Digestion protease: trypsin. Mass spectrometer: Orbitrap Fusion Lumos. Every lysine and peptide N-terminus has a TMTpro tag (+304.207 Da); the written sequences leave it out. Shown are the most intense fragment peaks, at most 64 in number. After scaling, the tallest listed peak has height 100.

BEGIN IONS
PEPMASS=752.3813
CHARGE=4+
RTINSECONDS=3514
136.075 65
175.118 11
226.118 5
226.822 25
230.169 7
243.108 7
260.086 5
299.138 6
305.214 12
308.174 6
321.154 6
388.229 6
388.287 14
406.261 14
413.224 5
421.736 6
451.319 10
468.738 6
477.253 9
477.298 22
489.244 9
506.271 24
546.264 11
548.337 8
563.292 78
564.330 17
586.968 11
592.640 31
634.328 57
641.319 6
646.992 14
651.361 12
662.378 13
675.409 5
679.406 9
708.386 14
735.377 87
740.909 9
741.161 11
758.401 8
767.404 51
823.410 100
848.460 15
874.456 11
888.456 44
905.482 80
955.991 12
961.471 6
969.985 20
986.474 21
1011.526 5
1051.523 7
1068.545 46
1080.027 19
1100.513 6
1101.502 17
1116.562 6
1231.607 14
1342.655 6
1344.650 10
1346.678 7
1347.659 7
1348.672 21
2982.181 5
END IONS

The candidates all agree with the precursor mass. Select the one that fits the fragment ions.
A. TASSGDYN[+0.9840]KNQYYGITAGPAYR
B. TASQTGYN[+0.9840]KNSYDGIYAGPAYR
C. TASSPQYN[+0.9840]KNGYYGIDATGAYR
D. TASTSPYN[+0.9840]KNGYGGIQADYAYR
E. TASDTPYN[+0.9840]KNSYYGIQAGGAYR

Result: A, TASSGDYN[+0.9840]KNQYYGITAGPAYR. Matched b and y ions stand at 22 for A, 7 for B, 5 for C, 4 for D and 4 for E.

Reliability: 95%
What each peak is:
- 175.118: y1
- 506.271: y4
- 563.292: y5
- 634.328: y6
- 735.377: y7
- 848.460: y8
- 905.482: y9
- 1068.545: y10
- 1231.607: y11
- 406.261: b1
- 477.298: b2
- 564.330: b3
- 651.361: b4
- 708.386: b5
- 823.410: b6
- 986.474: b7
- 1101.502: b8
- 767.404: b9++
- 888.456: b11++
- 969.985: b12++
- 1051.523: b13++
- 1080.027: b14++
- 321.154: y2-NH3
- 489.244: y4-NH3
- 546.264: y5-NH3
- 758.401: b9-H2O++
- 961.471: b12-NH3++
- 226.118: int AGP
- 243.108: int NQ
- 260.086: int SGD
- 548.337: int N[+0.9840]K
- 662.378: int N[+0.9840]KN
- 675.409: int KNQ
- 136.075: imm. Y
- 305.214: whole tag